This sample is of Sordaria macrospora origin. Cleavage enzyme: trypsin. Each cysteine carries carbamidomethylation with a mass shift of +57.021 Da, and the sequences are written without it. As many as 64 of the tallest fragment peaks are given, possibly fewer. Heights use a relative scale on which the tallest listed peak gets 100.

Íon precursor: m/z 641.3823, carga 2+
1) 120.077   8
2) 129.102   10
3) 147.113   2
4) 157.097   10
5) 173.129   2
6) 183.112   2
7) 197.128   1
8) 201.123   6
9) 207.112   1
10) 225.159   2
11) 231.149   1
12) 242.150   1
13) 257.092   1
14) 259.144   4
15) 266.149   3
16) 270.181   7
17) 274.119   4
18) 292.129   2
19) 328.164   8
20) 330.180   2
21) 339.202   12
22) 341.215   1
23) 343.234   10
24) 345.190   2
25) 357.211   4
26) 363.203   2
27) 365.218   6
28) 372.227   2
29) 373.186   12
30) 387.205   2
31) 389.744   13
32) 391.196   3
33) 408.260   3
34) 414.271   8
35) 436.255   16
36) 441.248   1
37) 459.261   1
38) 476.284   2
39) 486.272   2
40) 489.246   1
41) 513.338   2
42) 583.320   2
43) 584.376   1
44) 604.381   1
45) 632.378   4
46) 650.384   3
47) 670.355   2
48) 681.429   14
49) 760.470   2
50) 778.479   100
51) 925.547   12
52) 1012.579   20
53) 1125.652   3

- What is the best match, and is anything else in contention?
  GVISFPPAVAPVK
Confidence: firm

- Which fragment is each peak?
    147.113 y(1)
  343.234 y(3)
  414.271 y(4)
  513.338 y(5)
  584.376 y(6)
  681.429 y(7)
  341.215 y(7)(2+)
  778.479 y(8)
  389.744 y(8)(2+)
  925.547 y(9)
  1012.579 y(10)
  1125.652 y(11)
  157.097 b(2)
  270.181 b(3)
  357.211 b(4)
  339.202 b(4)-H2O
  486.272 b(5)-H2O
  583.320 b(6)-H2O
  129.102 a(2)
  632.378 precursor-H2O(2+)
  173.129 IS-CO internal
  183.112 IS-H2O internal
  197.128 PV internal
  201.123 IS internal
  242.150 AVA internal
  266.149 PPA internal
  365.218 PPAV internal
  436.255 PPAVA internal

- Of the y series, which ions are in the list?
  y1, y3, y4, y5, y6, y7, y8, y9, y10 and y11.

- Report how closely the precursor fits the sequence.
  m/z (calc) = 641.3819; error = +0.6 ppm.

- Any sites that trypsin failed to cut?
  Zero missed sites.

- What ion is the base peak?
  m/z 778.479 is assigned as y(8), that is, the last 8 residues (PPAVAPVK), charge 1+.